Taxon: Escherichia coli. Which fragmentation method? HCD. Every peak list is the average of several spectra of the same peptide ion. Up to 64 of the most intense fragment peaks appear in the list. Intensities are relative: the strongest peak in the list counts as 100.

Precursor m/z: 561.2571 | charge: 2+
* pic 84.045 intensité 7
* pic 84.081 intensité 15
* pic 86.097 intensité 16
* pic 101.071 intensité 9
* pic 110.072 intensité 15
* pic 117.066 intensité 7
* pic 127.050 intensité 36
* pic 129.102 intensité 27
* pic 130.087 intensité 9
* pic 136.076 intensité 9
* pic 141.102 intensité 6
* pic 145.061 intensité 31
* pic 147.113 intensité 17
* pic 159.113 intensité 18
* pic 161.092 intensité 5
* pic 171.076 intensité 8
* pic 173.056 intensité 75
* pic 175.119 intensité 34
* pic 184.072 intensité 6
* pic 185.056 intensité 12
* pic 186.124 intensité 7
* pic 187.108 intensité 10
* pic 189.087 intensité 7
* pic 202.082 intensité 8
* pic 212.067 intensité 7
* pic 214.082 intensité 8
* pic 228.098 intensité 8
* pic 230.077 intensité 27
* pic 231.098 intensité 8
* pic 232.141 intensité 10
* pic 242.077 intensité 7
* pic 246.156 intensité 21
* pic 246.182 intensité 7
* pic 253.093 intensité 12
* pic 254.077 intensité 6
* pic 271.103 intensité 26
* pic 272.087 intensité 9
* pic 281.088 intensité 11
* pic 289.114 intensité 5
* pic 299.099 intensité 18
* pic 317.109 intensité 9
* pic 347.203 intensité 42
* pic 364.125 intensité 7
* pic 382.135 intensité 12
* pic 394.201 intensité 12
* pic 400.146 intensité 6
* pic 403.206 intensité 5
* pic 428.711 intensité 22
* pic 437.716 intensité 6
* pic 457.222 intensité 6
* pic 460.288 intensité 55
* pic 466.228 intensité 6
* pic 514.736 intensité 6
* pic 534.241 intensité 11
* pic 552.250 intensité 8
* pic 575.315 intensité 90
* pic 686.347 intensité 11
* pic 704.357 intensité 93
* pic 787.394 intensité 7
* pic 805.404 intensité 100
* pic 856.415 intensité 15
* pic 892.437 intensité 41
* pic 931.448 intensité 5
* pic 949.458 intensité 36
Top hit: GN(deam)GSTEDLTAR (prob. 99%)
PTMs: deamidation on N2 | Formula: C43H72N14O21 | Theoretical neutral mass: 1120.4996 Da | Matched intensity: 68% | Protein: Transcription termination factor Rho (rho, P0AG30) | Location: 150-160
Assignments: Imm-E-H2O at 84.045, Imm-L/I at 86.097, a2 at 145.061, internal ST-CO at 161.092, internal ST-H2O at 171.076, b2 at 173.056, y1 at 175.119, internal ST at 189.087, a3 at 202.082, b3-H2O at 212.067, b3 at 230.077, internal TE at 231.098, y2 at 246.156, a4 at 289.114, b4-H2O at 299.099, b4 at 317.109, y3 at 347.203, y7-H2O++ at 394.201, b5-H2O at 400.146, y7++ at 403.206, y8-H2O++ at 437.716, y4 at 460.288, y9-H2O++ at 466.228, precursor-H2O++ at 552.250, y5 at 575.315, y6-H2O at 686.347, y6 at 704.357, y7-H2O at 787.394, y7 at 805.404, y8 at 892.437, y9-H2O at 931.448, y9 at 949.458